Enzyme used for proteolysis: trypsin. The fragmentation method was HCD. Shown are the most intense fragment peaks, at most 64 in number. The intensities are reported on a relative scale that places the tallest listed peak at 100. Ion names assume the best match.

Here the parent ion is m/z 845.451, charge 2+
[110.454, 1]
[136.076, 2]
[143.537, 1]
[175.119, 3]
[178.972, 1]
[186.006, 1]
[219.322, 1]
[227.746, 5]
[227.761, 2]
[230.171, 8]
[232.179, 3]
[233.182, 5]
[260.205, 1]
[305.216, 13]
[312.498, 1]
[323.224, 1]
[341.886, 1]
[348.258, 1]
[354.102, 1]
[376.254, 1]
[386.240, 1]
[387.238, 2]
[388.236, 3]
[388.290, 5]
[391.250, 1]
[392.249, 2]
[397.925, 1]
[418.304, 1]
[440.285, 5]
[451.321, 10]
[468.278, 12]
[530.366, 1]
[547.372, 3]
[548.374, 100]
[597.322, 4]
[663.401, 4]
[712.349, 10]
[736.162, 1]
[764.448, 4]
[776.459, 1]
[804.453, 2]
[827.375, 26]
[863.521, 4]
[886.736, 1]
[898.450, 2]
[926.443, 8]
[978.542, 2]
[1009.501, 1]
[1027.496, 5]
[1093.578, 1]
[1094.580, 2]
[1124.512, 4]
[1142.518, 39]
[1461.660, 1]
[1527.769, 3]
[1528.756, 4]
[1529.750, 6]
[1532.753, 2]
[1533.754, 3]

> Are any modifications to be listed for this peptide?
The answer is yes: a TMTpro tag on the N-terminus and a TMTpro tag on K9.

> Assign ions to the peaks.
451.32,y1 +K(+304.21)
548.37,y2 +P
663.40,y3 +D
764.45,y4 +T
863.52,y5 +V
978.54,y6 +D
1093.58,y7 +D
468.28,b1 +(+304.21)-Y
597.32,b2 +E
712.35,b3 +D
827.38,b4 +D
926.44,b5 +V
1027.50,b6 +T
1142.52,b7 +D
530.37,y2-H2O
1124.51,b7-H2O
440.29,a1
898.45,a5
136.08,Y immonium
305.22,intact tag
1094.58,y7 iso1

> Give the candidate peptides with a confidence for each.
(+304.21)-YEDDVTDPK(+304.21) (90%)

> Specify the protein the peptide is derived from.
Intermembrane lipid transfer protein VPS13C (VPS13C, Q709C8), residues 205 to 213.